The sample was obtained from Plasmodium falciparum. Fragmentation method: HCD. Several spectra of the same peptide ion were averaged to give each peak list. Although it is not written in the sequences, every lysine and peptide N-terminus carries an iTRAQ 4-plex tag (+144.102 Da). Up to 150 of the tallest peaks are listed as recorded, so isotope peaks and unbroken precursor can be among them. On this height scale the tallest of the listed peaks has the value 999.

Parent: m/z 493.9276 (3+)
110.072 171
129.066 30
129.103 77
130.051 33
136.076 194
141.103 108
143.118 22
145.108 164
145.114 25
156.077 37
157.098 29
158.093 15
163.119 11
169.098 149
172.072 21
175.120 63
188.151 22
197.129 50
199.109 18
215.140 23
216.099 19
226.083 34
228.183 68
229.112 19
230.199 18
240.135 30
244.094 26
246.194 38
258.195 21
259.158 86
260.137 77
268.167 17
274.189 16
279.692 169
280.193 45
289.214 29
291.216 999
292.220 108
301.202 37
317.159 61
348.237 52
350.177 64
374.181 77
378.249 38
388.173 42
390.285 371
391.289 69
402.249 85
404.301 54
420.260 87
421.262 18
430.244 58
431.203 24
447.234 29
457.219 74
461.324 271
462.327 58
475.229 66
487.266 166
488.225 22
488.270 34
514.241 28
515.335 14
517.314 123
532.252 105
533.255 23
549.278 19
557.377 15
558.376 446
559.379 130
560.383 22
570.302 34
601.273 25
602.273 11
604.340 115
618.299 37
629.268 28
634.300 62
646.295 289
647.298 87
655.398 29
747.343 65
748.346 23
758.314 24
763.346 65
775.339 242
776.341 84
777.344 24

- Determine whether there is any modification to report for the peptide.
  No modifications to list.

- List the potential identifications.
  DNTGNEFPAVK 0.99

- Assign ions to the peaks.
  int. PA-CO	141.10
whole tag	145.11
int. PA	169.10
int. GN	172.07
int. NT	216.10
int. NE-H2O	226.08
int. NE	244.09
b(1)	260.14
int. PAV	268.17
y(1)-NH3	274.19
y(4)²⁺	279.69
y(4)²⁺+i	280.19
y(1)	291.22
y(1)+i	292.22
b(2)	374.18
y(2)	390.29
y(2)+i	391.29
a(3)	447.23
b(3)-H2O	457.22
y(3)	461.32
y(3)+i	462.33
b(3)	475.23
b(4)-H2O	514.24
b(4)	532.25
b(4)+i	533.26
y(4)	558.38
y(4)+i	559.38
y(4)+2i	560.38
a(5)	618.30
b(5)-NH3	629.27
b(5)	646.30
b(5)+i	647.30
a(6)	747.34
a(6)+i	748.35
b(6)-NH3	758.31
b(6)	775.34
b(6)+i	776.34
b(6)+2i	777.34

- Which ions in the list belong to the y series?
  y1, y2, y3 and y4.

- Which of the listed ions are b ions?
  b1, b2, b3, b4, b5 and b6.

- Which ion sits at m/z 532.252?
  What appears at m/z 532.252 is b(4), namely the first 4 residues (DNTG), charge 1+.